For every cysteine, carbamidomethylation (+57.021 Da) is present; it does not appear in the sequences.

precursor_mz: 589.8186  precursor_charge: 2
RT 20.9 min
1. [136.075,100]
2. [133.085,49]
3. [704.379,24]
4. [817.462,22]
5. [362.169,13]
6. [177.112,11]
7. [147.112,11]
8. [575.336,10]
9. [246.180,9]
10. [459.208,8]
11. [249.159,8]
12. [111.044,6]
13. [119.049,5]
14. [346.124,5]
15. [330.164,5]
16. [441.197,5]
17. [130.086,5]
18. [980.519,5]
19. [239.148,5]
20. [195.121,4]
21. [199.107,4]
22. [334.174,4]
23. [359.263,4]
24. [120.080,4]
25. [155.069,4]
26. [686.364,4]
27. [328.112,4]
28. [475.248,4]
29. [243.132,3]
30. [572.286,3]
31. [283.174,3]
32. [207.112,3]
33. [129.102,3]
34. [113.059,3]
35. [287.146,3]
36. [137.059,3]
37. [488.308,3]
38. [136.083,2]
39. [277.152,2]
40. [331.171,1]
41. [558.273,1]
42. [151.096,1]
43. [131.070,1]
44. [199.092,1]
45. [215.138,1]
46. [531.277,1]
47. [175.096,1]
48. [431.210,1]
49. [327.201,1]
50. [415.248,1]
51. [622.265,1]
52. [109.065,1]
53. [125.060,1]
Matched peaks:
ion	m/z
y1+ +K	147.112
y2+ +V	246.180
y3+ +I	359.263
y4+ +E	488.308
y5+ +S	575.336
y6+ +E	704.379
y7+ +L	817.462
y8+ +Y	980.519
b2+ +[Formyl]-VA	199.107
b3+ +Y	362.169
b4+ +L	475.248
y1-H2O+	129.102
y1-NH3+	130.086
y6-H2O+	686.364
a3+	334.174
int LE-CO	215.138
int LE	243.132
int YL-CO	249.159
int YL	277.152
int ESE-H2O	328.112
int LES	330.164
int ESE	346.124
int LESE	459.208
imm(Y)	136.075
Possible sequences: {"[Formyl]-VAYLESEIVK": "90%"}
PTMs: formylation on the N-terminus
Molecular formula: C54H87N11O18
Error: -0.3 ppm
Matched intensity: 67%
Cleavages seen: 8 of 9
Precursor neutral mass: 1177.623 Da
Order not shown by the fragments: V1-A2

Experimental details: The study covers Dictyostelium discoideum and Salmonella enterica subsp. enterica serovar Typhimurium str. 14028S. Sample details: fraction: gel slice 5. Proteolysis was carried out with trypsin. Measured on Q Exactive (HCD).